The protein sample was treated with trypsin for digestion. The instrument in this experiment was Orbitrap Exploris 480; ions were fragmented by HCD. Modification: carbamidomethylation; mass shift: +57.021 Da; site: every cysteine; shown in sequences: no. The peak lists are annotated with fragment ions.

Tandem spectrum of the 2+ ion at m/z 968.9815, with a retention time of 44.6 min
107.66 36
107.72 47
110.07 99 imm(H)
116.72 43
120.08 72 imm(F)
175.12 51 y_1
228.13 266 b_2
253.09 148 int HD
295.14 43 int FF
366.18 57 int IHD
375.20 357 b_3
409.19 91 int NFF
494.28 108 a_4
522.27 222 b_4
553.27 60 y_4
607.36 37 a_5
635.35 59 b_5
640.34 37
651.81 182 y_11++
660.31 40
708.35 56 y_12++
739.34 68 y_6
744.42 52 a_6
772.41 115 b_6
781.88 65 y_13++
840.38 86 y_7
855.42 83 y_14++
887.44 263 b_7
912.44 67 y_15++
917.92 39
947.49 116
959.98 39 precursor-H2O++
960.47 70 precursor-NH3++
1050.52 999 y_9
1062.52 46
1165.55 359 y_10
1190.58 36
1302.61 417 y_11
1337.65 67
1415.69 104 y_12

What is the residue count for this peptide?
16 residues in total.

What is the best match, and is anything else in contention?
{"INFFIHDPITGEQYSR": "near certain, 99%"}

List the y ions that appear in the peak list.
y1, y4, y6, y7, y9, y10, y11, y12, y13, y14 and y15.